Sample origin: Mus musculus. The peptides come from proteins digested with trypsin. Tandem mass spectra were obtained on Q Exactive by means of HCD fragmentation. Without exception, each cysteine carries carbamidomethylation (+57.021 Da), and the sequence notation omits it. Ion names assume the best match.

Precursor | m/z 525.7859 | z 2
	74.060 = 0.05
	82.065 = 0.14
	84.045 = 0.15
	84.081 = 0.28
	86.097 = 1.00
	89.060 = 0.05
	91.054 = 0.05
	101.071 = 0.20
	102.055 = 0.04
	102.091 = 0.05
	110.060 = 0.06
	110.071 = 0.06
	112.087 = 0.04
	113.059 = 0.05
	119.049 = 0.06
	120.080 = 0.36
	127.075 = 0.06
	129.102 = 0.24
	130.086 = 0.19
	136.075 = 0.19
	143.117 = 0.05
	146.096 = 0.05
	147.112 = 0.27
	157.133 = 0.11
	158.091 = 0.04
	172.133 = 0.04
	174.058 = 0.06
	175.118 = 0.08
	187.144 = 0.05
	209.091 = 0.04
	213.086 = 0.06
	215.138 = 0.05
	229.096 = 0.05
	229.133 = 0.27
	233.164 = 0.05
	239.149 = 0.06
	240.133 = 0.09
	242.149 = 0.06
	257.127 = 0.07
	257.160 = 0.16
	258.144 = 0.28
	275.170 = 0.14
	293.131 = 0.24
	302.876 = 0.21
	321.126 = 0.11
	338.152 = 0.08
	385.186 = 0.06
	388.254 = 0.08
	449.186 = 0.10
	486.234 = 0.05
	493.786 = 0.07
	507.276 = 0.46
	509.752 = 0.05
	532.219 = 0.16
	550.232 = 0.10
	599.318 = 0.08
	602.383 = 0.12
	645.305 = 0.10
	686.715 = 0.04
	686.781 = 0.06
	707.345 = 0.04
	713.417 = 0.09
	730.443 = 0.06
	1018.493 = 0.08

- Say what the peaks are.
  m/z 147.112: y1
m/z 275.170: y2
m/z 388.254: y3
m/z 602.383: y5
m/z 730.443: y6
m/z 174.058: b1
m/z 321.126: b2
m/z 449.186: b3
m/z 550.232: b4
m/z 129.102: y1-18
m/z 130.086: y1-17
m/z 257.160: y2-18
m/z 258.144: y2-17
m/z 713.417: y6-17
m/z 532.219: b4-18
m/z 645.305: b5-18
m/z 293.131: a2
m/z 187.144: int(TL-28)
m/z 215.138: int(TL)
m/z 242.149: int(IQ)
m/z 74.060: Imm-T
m/z 84.045: Imm-Q-17
m/z 84.081: Imm-K-17
m/z 86.097: Imm-L/I
m/z 101.071: Imm-Q
m/z 120.080: Imm-F

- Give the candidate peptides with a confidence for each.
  {"[+42.0106]-MFQTLIQK": "firm, 99%"}

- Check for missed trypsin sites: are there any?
  Zero missed sites.